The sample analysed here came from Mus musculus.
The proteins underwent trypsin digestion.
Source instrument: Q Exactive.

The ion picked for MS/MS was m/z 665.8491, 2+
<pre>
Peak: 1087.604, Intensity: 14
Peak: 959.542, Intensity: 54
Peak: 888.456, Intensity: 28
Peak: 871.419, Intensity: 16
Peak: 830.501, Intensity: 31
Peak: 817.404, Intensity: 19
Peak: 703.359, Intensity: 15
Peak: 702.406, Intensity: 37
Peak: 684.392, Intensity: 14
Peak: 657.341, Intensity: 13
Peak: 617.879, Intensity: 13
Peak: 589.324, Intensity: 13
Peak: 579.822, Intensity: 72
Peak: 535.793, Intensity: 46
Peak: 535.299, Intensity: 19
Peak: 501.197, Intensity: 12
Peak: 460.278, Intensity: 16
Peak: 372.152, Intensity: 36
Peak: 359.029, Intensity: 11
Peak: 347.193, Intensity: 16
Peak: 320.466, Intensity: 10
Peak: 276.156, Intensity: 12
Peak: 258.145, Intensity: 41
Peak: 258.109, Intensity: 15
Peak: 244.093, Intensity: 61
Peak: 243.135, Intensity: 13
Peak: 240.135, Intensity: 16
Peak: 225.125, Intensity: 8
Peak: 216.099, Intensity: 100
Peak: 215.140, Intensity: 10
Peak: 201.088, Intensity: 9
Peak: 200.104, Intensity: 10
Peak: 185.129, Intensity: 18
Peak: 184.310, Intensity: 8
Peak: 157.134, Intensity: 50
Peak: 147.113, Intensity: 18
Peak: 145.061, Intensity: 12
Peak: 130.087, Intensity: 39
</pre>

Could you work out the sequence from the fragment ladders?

Taking the precursor at m/z 665.8491 with its charge of 2+, we get a neutral mass of 1329.684 Da.

Start at 19.018 (water plus a proton) and follow the y series from the C-terminus:
y1 147.113: +128.095 = K
y2 276.156: +129.043 = E
y3 347.193: +71.037 = A
y4 460.278: +113.085 = L/I
y5 589.324: +129.046 = E
y6 702.406: +113.082 = L/I
y7 830.501: +128.095 = K
y8 959.542: +129.041 = E
y9 1087.604: +128.062 = Q
Intact peptide (MH+) less the final y ion: 243.09 = a gap that could be D + Q, or E + N, or G + W

b series, read from the N-terminus, starting from a proton (1.007):
b2 244.093: +243.086 = a gap that could be D + Q, or E + N, or G + W
b3 372.152: +128.059 = Q
b4 501.197: +129.045 = E
b ion 871.419: +370.222 = a gap of unknown composition

These singly charged ions give only part of the sequence: [gap 243.086]QEKLELAEK. L stands for leucine or isoleucine, which have the same mass.

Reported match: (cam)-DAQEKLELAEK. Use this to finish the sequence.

243.086 = (cam)-DA (calculated 243.086)
Calculated mass 1329.678 Da; observed 1329.684 Da.

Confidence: 90%
Identified fragments:
147.11 y1
276.16 y2
347.19 y3
460.28 y4
589.32 y5
702.41 y6
830.50 y7
959.54 y8
1087.60 y9
579.82 y10++
244.09 b2
372.15 b3
501.20 b4
871.42 b7
130.09 y1-NH3
258.15 y2-H2O
684.39 y6-H2O
535.30 y9-H2O++
535.79 y9-NH3++
145.06 a1
216.10 a2
657.34 prec-NH3++
157.13 int(LA-CO)
185.13 int(LA)
200.10 int(AQ)
201.09 int(AE)
215.14 int(LE-CO)
225.13 int(LE-H2O)
243.14 int(LE)
258.11 int(QE)